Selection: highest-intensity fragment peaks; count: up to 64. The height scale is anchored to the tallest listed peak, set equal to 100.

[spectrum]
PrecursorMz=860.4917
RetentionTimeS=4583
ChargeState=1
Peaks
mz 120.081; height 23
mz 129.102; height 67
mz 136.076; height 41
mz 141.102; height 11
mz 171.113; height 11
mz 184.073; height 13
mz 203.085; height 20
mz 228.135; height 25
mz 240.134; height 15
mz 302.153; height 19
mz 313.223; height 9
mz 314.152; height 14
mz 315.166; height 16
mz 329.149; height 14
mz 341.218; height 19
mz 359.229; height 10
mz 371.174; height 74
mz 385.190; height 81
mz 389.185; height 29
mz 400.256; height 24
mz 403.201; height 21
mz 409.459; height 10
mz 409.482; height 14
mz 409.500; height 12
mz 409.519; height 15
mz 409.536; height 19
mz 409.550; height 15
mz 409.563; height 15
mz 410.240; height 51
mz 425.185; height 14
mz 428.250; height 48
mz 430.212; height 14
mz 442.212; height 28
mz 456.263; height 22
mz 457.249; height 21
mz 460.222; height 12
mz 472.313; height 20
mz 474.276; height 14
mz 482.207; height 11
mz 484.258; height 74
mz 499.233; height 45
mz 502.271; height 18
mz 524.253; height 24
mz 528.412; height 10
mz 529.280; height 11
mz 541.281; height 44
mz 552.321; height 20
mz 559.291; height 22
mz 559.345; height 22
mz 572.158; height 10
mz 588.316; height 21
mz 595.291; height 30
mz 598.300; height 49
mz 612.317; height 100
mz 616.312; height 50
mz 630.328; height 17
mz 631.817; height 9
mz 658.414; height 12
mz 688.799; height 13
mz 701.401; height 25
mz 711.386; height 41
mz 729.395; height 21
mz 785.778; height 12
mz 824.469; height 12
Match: MAVSIGGIL
Estimated probability: 99%
Monoisotopic mass: 859.4837 Da
Intensity explained: 40%
Cleavages seen: 7 of 8
Measured neutral mass: 859.484 Da
Order taken from the database: M1-A2
Peak identities:
359.229  y4
472.313  y5
559.345  y6
658.414  y7
203.085  b2
302.153  b3
389.185  b4
502.271  b5
559.291  b6
616.312  b7
729.395  b8
341.218  y4-H2O
371.174  b4-H2O
484.258  b5-H2O
541.281  b6-H2O
598.300  b7-H2O
711.386  b8-H2O
474.276  a5
588.316  a7
701.401  a8
228.135  int. IGG
315.166  int. SIGG

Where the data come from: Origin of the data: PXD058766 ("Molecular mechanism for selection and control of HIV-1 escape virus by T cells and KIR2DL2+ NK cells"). Species listed for the study: Homo sapiens and Human immunodeficiency virus 1. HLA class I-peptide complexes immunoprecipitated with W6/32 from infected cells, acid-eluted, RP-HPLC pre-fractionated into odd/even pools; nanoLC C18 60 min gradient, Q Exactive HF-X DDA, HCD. Experimental condition: strain: CD4.221-C*12:02; material: B lymphoblastoid cells; treatment: HIV-1 NL4-3 PolV472A infection; genotype: virus Pol V472A mutant; time: 3 days post infection; extract: HLA class I peptides (W6/32 immunoprecipitation); fraction: odd fraction pool. No digest: the peptides were measured without adding a protease.